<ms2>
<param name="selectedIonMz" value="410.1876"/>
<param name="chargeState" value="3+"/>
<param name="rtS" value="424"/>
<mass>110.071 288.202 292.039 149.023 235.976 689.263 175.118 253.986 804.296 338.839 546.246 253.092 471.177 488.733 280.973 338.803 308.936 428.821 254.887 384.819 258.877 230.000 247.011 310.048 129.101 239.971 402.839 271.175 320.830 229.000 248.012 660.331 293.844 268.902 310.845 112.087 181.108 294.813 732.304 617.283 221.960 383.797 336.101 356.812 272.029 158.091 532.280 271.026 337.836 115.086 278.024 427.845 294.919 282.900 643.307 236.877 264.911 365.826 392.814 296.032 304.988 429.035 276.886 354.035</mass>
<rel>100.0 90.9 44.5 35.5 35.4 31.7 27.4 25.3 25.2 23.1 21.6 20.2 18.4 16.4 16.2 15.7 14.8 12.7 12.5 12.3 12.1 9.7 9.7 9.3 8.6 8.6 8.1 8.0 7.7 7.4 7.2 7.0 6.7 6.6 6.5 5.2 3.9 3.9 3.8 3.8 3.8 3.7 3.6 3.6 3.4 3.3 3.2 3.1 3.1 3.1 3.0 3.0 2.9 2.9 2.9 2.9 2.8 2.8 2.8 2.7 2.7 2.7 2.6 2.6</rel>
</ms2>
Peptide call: HDC(cam)RQEDLR - 0.99
Mods: carbamidomethylation on C3
Molecular formula: C47H77N19O18S
Calculated mass: 1227.5415 Da
Intensity explained: 39%
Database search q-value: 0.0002
Observed mass: 1227.541 Da
Labelled peaks: 175.118: y1, 288.202: y2, 660.331: y5, 488.733: y7(2+), 546.246: y8(2+), 253.092: b2, 471.177: b7(2+), 158.091: y1-NH3, 271.175: y2-NH3, 643.307: y5-NH3, 110.071: H immonium, 112.087: R-NH3 immonium

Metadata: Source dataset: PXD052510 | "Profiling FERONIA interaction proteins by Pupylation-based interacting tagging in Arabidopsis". Sampled organism(s): Arabidopsis thaliana. Cleavage enzyme: trypsin. Note that the data were acquired on Orbitrap Fusion Lumos with HCD fragmentation.